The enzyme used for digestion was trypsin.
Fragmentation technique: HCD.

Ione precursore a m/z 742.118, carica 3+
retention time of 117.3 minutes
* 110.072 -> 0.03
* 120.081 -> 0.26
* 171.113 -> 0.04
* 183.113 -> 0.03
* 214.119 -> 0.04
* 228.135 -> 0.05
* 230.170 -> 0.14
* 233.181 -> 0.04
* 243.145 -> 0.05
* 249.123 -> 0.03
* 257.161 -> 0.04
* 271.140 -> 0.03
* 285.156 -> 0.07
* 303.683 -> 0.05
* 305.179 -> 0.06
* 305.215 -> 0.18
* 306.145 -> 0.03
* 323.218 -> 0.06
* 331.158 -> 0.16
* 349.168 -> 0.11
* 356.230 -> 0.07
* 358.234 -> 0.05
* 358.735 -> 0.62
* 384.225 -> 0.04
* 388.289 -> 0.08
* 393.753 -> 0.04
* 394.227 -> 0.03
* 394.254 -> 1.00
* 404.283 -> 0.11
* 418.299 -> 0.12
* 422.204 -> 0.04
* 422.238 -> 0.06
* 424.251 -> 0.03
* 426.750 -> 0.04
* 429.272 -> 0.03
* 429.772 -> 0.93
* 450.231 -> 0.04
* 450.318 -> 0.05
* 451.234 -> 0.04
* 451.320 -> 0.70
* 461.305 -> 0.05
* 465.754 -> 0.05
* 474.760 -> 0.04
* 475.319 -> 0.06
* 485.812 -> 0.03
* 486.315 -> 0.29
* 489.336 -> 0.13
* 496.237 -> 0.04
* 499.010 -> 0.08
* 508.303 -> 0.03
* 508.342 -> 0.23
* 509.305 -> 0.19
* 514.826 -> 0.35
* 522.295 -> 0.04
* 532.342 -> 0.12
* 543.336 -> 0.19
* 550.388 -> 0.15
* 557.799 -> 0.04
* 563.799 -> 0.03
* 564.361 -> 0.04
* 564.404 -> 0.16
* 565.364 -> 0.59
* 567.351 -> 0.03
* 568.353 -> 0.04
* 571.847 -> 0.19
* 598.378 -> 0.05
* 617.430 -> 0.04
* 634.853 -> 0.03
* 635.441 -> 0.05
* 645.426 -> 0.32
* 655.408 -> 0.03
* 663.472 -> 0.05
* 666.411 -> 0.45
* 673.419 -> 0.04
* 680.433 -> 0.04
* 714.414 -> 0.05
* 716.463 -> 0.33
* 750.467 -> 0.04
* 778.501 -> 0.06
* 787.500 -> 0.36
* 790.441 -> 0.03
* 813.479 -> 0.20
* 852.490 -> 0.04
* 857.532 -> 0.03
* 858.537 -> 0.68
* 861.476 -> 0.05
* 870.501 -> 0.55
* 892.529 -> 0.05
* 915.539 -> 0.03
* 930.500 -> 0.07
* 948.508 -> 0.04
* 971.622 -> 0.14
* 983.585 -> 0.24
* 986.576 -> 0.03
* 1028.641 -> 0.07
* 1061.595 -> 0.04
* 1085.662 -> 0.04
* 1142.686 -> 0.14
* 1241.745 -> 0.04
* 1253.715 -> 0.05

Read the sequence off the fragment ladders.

The precursor's neutral mass is 2223.332 Da, given m/z 742.118 and charge 3+.

Beginning at water plus a proton (19.018), read the y ions from the C-terminus:
y1 451.320: +432.302 = K(+304.21)
y2 508.342: +57.022 = G
y3 565.364: +57.022 = G
y4 666.411: +101.047 = T
y5 813.479: +147.068 = F
y6 870.501: +57.022 = G
y7 983.585: +113.084 = L/I
y ion 1253.715: +270.130 = a gap that may be N + R (this step gives no order)
End of the y ladder to MH+: 970.62 = a stretch that the mass alone does not identify

b series read N-terminus first; origin at a proton (1.007):
b1 404.283: +403.276 = V with the terminal +304.21
b2 475.319: +71.036 = A
b3 532.342: +57.023 = G
b4 645.426: +113.084 = L/I
b5 716.463: +71.037 = A
b6 787.500: +71.037 = A
b7 858.537: +71.037 = A
b8 971.622: +113.085 = L/I
b9 1028.641: +57.019 = G
b10 1085.662: +57.021 = G
b11 1142.686: +57.024 = G
b12 1241.745: +99.059 = V

Answer: the peptide is [TMTpro]-VAGIAAALGGGVLGFTGGK[TMTpro], with calculated mass 2223.324 Da. Caveat: nothing in these steps tells L from I.

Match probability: 99%
Peak annotations: 120.081 is imm(F); 171.113 is internal GI; 214.119 is internal AAA; 228.135 is internal LGG; 249.123 is internal FT; 271.140 is internal GGGV; 285.156 is internal LGGG; 305.215 is intact tag; 306.145 is internal GFT; 404.283 is b1; 426.750 is y6-H2O 2+; 451.320 is y1; 475.319 is b2; 508.342 is y2; 532.342 is b3; 565.364 is y3; 617.430 is a4; 645.426 is b4; 666.411 is y4; 716.463 is b5; 787.500 is b6; 813.479 is y5; 852.490 is y6-H2O; 858.537 is b7; 870.501 is y6; 971.622 is b8; 983.585 is y7; 1028.641 is b9; 1085.662 is b10; 1142.686 is b11; 1241.745 is b12; 1253.715 is y11
Probably mixed in: [TMTpro]-GFPPSASLC[Carbamidomethyl]LLDLVK[TMTpro] (3+), giving 509.305 is b2; 550.388 is y2; 663.472 is y3; 778.501 is y4; 790.441 is b5; 861.476 is b6; 948.508 is b7; 1061.595 is b8